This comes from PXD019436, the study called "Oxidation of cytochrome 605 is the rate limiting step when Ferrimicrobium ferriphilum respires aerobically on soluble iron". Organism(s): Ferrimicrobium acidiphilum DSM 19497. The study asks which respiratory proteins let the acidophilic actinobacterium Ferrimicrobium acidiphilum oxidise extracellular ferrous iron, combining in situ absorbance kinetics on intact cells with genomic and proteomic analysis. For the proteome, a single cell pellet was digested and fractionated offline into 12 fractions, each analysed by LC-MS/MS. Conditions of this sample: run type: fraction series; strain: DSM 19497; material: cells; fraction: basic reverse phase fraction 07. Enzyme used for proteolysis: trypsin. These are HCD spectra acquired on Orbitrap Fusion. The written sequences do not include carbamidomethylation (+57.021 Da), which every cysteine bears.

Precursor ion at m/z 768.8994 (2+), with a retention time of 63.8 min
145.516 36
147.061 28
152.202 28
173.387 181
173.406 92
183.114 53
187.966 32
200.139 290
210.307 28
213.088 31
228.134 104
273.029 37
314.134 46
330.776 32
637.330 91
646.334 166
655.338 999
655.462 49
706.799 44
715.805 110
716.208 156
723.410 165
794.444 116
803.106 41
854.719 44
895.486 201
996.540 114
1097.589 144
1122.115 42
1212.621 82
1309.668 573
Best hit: no confident match
Precursor neutral mass: 1535.784 Da